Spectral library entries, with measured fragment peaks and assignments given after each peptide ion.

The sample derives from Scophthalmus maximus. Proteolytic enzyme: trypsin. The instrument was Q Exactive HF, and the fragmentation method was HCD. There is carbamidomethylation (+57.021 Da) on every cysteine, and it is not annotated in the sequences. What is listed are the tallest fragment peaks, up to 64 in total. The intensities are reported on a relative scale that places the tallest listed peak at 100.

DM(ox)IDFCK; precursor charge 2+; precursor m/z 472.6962
110.0715	3	?
116.0167	3	?
120.0805	9	Imm-F
129.1024	20	y1-H2O
130.0865	9	y1-NH3
133.0432	10	Imm-C(cam)
143.1185	2	?
147.1128	19	y1
154.0496	4	?
159.0763	2	?
164.0345	3	?
165.1022	3	?
171.0763	22	?
171.1493	6	?
175.1196	3	?
176.0372	6	?
181.0612	4	?
182.0448	100	?
197.1288	2	?
199.0712	23	b2-CH4SO
221.0588	5	?
229.1180	2	internal ID
233.1318	3	?
235.1081	8	internal DF-CO
246.0430	22	?
249.1264	2	?
263.0336	2	?
263.0698	52	b2
263.1013	3	internal DF
266.1498	5	?
284.1614	4	?
289.1329	5	y2-H2O
290.1180	3	y2-NH3
307.1435	34	y2
308.1068	6	internal FC
312.1570	2	b3-CH4SO
313.1218	2	?
376.1887	3	internal IDF
383.1831	8	?
383.6899	2	?
393.2124	3	?
395.1938	3	?
409.1723	3	?
410.6869	3	?
423.1832	18	?
427.1830	5	b4-CH4SO
431.6915	21	?
440.6970	55	prec-CH4SO++
454.2115	36	y3
467.2437	2	?
491.1814	4	b4
508.2228	3	?
536.2175	3	internal IDFC
551.2287	3	y4-H2O
569.2388	67	y4
574.2520	3	b5-CH4SO
587.8142	7	?
590.3229	4	?
591.3013	3	?
679.3306	3	?
682.3226	90	y5
692.3096	4	?
734.2834	3	b6-CH4SO
746.4160	9	?
Assignment confidence: very strong, 99%

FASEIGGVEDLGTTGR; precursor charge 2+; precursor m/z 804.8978
110.0715	2	?
117.9492	5	?
118.0603	2	?
120.0808	19	Imm-F
129.1022	2	?
130.5142	1	?
136.0760	2	?
147.1133	2	?
175.1191	3	y1
189.0871	2	internal SE-CO
191.1180	10	a2
199.0714	3	internal SE-H2O
215.1405	2	?
217.0820	11	internal SE
219.1129	17	b2
232.1404	3	y2
270.1086	2	?
288.1316	6	b3-H2O
306.1448	8	b3
312.1566	2	internal SEI-H2O
330.1657	6	internal SEI
333.1904	3	y3
360.2239	2	?
373.2077	1	internal LGTT
389.1825	2	?
399.1684	2	?
401.2044	4	internal ASEI
407.1929	3	a4
417.1763	14	b4-H2O
434.2348	2	y4
435.1862	17	b4
458.2372	1	?
489.2411	2	?
491.2565	10	y5
503.2591	3	?
520.2772	9	a5
530.2617	4	b5-H2O
545.3067	4	?
548.2716	4	b5
574.3338	3	?
584.3239	1	?
587.2850	2	b6-H2O
587.8084	3	y12++
588.3026	2	?
602.3278	4	?
604.3408	12	y6
672.3277	1	?
719.3694	10	y7
743.3618	2	?
787.4251	2	?
795.8942	2	prec-H2O++
796.3911	4	prec-NH3++
830.4033	2	y8-H2O
848.4106	23	y8
947.4830	8	y9
1004.4999	24	y10
1043.5228	2	?
1044.5028	2	y11-NH3
1045.5134	2	y11-NH3 isotope
1061.5229	100	y11
1174.6084	27	y12
1303.6528	4	y13
1304.6383	3	?
1390.6853	9	y14
Assignment confidence: very strong, 99%

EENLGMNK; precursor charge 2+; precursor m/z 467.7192
110.0715	20	?
120.0808	8	?
129.0659	10	?
129.1022	61	y1-H2O
130.0862	14	y1-NH3
136.0755	17	?
141.1023	5	?
143.1183	6	?
147.1128	30	y1
157.1337	5	?
158.0923	4	?
167.0821	6	?
173.1284	32	?
175.1192	28	?
183.1132	5	?
186.0880	8	?
187.1440	5	?
195.0754	12	?
200.1394	16	internal NL-CO
201.1231	11	?
213.0866	17	?
215.1393	6	?
226.1188	17	?
228.1349	7	internal NL
231.0975	23	a2
241.0824	34	b2-H2O
243.1451	5	y2-H2O
244.1301	15	y2-NH3
244.1649	5	?
259.0924	11	b2
261.1563	36	y2
310.1046	5	?
337.1156	7	?
343.2356	9	?
353.2260	5	?
355.1243	65	b3-H2O
373.1384	4	b3
392.1980	15	y3
409.2321	5	?
423.1891	5	?
435.2659	5	?
440.2154	7	?
449.2178	100	y4
458.7756	4	?
459.2647	8	?
480.2075	5	?
508.2058	8	?
562.3044	25	y5
572.2946	6	?
649.3574	6	?
659.3148	11	y6-NH3
660.3270	6	?
676.3443	36	y6
706.3503	8	?
707.3397	6	?
708.3213	4	?
717.4126	5	?
735.4525	21	?
748.4214	5	?
803.3860	5	?
805.3913	10	y7
816.3608	6	?
820.4009	5	?
822.3949	6	?
Assignment confidence: very strong, 99%

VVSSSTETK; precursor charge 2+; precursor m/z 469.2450
110.0710	1	?
129.1018	2	y1-H2O
147.1127	2	y1
171.1491	79	a2
172.0719	1	?
187.1076	2	internal VS
199.1442	27	b2
230.1501	2	y2-H2O
248.1605	9	y2
286.1756	1	b3
300.1222	1	?
345.1391	2	?
359.1931	2	y3-H2O
377.2032	2	y3
456.1739	2	?
460.2410	3	b5
474.1809	2	?
478.2488	2	y4
492.1922	2	?
539.2390	1	?
557.2160	1	?
557.3130	2	?
565.2844	5	y5
575.2323	2	?
593.2404	2	?
652.3132	9	y6
695.3311	1	?
703.3267	2	?
721.3342	7	y7-H2O
739.3464	100	y7
749.3238	1	?
820.4066	2	y8-H2O
838.4153	15	y8
Assignment confidence: very strong, 99%

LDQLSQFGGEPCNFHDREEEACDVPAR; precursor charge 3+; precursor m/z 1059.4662
117.7573	6	?
130.3346	5	?
130.3897	6	?
130.4449	5	?
138.5047	5	?
138.5600	5	?
150.5102	6	?
214.1559	6	?
225.9647	5	?
229.1196	8	b2
244.0930	10	internal DQ
311.1710	5	?
329.1831	9	a3
343.2093	10	y3
357.1772	75	b3
426.2020	7	?
442.2756	47	y4
470.2632	17	b4
539.2866	6	b5-H2O
557.2962	11	b5
666.3049	11	y11++
667.3359	10	b6-H2O
685.3524	10	b6
723.8187	7	y12++
788.3759	6	y7
792.3468	13	y13++
814.4102	5	b7-H2O
832.4257	11	b7
865.8776	7	b15++
903.0483	6	?
917.4152	6	y8
922.9018	6	y15++
940.7366	7	?
977.7642	16	?
983.4181	8	?
1043.4368	7	?
1048.0981	5	?
1048.4705	6	?
1048.7802	5	?
1051.4485	100	y17++
1052.9163	21	?
1053.4603	16	prec-H2O+++
1054.1398	21	?
1054.4584	22	?
1075.5088	6	b10
1107.4630	6	y18-NH3++
1115.9685	9	y18++
1144.4895	25	y19++
1144.9762	30	?
1164.4849	7	y20-NH3++
1164.9698	7	?
1172.9888	94	y20++
1246.5259	84	y21++
1302.0251	17	b22-NH3++
1302.5553	20	?
1310.5645	32	b22++
1327.6023	5	?
1345.5522	8	y23-NH3++
1347.0087	5	?
1354.0730	78	y23++
1368.0499	5	b23++
1368.5798	5	?
1410.6179	12	y24++
1411.1113	27	y24++ isotope
Assignment confidence: very strong, 99%

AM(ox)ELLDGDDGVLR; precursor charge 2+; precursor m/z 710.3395
110.0712	14	?
120.0814	7	?
127.0870	6	?
129.1021	10	?
136.0756	13	?
138.0550	56	?
141.1027	6	?
147.1130	7	?
155.0818	11	b2-CH4SO
175.1187	16	y1
197.1288	5	?
199.1800	11	?
200.1029	17	?
202.0535	26	?
207.1130	13	?
214.1185	5	?
215.1395	7	internal EL-CO
219.0798	47	b2
235.1081	13	?
243.1348	5	internal EL
277.0851	10	internal M(ox)E
283.1417	7	?
284.1227	10	b3-CH4SO
288.2045	5	y2
299.1713	8	?
348.1224	68	b3
390.1710	9	internal M(ox)EL
397.2105	9	b4-CH4SO
433.2134	12	a4
444.2925	21	y4
461.2066	35	b4
546.2917	7	a5
559.3193	22	y5
574.2948	6	b5
634.3052	5	?
674.3494	6	y6
678.3431	19	prec-CH4SO++
695.7009	5	?
700.8608	6	?
701.3557	12	?
731.3678	57	y7
818.4274	7	?
846.3953	100	y8
848.4379	8	?
862.4216	5	?
876.4067	6	?
877.4036	9	?
897.4235	7	?
952.4546	6	?
959.4790	94	y9
961.5172	5	?
1022.4465	13	?
1072.5662	37	y10
1119.4628	7	?
1121.5015	14	?
1183.5867	10	y11-H2O
1184.6090	5	?
1192.5490	7	?
1201.6072	53	y11
1203.6271	5	?
1210.5592	5	?
1211.5599	6	?
1212.6022	6	?
1220.5745	8	?
Assignment confidence: strong, 90%